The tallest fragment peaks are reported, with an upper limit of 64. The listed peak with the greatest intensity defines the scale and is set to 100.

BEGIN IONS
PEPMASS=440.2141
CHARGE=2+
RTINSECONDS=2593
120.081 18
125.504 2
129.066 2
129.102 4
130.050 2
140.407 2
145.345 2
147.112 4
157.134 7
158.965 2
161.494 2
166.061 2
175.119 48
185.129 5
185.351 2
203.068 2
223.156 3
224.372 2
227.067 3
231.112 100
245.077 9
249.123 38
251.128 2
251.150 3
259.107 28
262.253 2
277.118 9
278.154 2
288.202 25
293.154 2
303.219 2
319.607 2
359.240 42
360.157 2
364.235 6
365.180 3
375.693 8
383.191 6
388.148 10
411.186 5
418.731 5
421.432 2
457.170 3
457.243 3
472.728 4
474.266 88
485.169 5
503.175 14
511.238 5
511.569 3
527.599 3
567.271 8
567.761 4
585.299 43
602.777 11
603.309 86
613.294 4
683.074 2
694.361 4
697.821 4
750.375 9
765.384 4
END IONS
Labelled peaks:
m/z 175.119: y1
m/z 288.202: y2
m/z 359.240: y3
m/z 474.266: y4
m/z 603.309: y5
m/z 750.375: y6
m/z 375.693: y6++
m/z 277.118: b2
m/z 457.243: y4-NH3
m/z 585.299: y5-H2O
m/z 293.154: y5-H2O++
m/z 259.107: b2-H2O
m/z 388.148: b3-H2O
m/z 503.175: b4-H2O
m/z 249.123: a2
m/z 157.134: int(AI-CO)
m/z 185.129: int(AI)
m/z 227.067: int(ED-H2O)
m/z 245.077: int(ED)
m/z 120.081: imm(F)
Candidate: EFEDAIR (prob. 99%)
Modifications: none
Matched intensity: 67%
Bond coverage: 6 of 6
Protein's organism: Schizosaccharomyces pombe
Observed mass: 878.414 Da
Residues the ladder does not order: none

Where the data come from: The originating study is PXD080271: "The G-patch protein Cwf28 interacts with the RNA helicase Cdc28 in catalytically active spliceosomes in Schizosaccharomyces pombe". Sample species: Schizosaccharomyces pombe. The study asks which proteins associate with the essential fission yeast G-patch protein Cwf28, to place it within the spliceosome. Native Cwf28-containing complexes were isolated by tandem affinity purification from a TAP-tagged strain and identified by LC-MS/MS. Two biological replicates were each measured in technical duplicate, with no control pulldown. Tandem affinity purification of Cwf28-TAP complexes; DTT reduction, iodoacetamide alkylation, overnight trypsin digestion, C18 microtip cleanup; nanoLC C18 60-min gradient on Orbitrap Elite, DDA Top15 HCD; technical duplicates; MaxQuant iBAQ. Experimental condition: strain: h- cwf28-TAP::KanMX4; genotype: Cwf28 C-terminally TAP-tagged; material: tandem affinity purification eluate from cells; treatment: bait: Cwf28-TAP; medium: YE + 5S, 32 °C; extract: tandem affinity purification, tryptic digest. The proteins were cleaved with trypsin. For these measurements the instrument was LTQ Orbitrap Elite and fragmentation was done by HCD.